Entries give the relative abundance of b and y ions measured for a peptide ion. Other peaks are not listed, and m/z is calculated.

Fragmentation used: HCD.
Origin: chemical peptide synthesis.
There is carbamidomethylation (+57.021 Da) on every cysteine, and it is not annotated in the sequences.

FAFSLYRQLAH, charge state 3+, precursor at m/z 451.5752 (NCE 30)
156.077 100 y1
219.113 31 b2
227.114 21 y2
340.198 2 y3
394.214 4 y6^2
450.756 10 y7^2
494.272 35 y8^2
567.806 69 y9^2
603.325 38 y10^2
624.358 6 y5
787.421 12 y6
900.505 7 y7
987.537 12 y8

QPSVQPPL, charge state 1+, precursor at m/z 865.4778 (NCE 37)
226.119 9 b2
229.155 100 y2
313.151 5 b3
326.207 90 y3
412.219 11 b4
540.278 5 b5

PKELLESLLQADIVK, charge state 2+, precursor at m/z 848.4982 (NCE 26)
147.113 32 y1
226.155 72 b2
246.181 28 y2
355.198 60 b3
359.265 20 y3
399.224 16 b7^2
468.282 52 b4
474.292 20 y4
512.308 4 b9^2
545.329 28 y5
581.366 80 b5
669.369 40 b12^2
673.388 40 y6
710.408 76 b6
725.911 12 b13^2
775.445 16 b14^2
786.472 64 y7
797.440 20 b7
799.972 44 y14^2
899.556 24 y8
910.524 40 b8
986.588 96 y9
1023.608 40 b9
1115.631 100 y10
1151.667 16 b10
1222.704 12 b11
1228.715 64 y11
1337.731 16 b12
1341.799 40 y12
1450.815 16 b13
1470.841 40 y13
1549.884 4 b14

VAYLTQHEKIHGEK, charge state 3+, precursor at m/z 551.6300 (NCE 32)
147.113 5 y1
171.113 30 b2
276.155 2 y2
333.177 16 y3
334.176 8 b3
470.236 14 y4
489.262 14 y8^2
553.291 4 y9^2
583.320 6 y5
603.815 48 y10^2
660.357 46 y11^2
660.857 28 b11^2
711.415 7 y6
741.889 100 y12^2
777.407 66 y13^2
840.457 8 y7
977.516 12 y8
1105.575 3 y9
1206.623 5 y10

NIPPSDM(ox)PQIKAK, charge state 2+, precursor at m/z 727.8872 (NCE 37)
147.113 12 y1
218.150 24 y2
228.134 16 b2
325.187 5 b3
346.245 14 y3
459.329 4 y4
509.272 10 b5
517.271 3 y9^2
565.797 32 y10^2
614.324 100 y11^2
684.440 19 y6
831.476 10 y7
946.503 17 y8
1033.535 8 y9
1130.587 16 y10
1227.640 19 y11

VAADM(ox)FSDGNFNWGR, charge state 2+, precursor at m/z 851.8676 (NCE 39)
171.113 67 b2
175.119 39 y1
232.140 38 y2
242.150 8 b3
357.177 12 b4
418.220 32 y3
532.263 24 y4
679.331 20 y5
793.374 9 y6
850.395 100 y7
965.422 34 y8
1052.454 54 y9
1199.523 32 y10

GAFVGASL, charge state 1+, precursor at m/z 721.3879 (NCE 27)
219.134 12 y2
276.134 100 b3
290.171 3 y3
375.203 31 b4
432.224 19 b5
446.261 27 y5
503.261 41 b6
590.293 19 b7
593.329 9 y6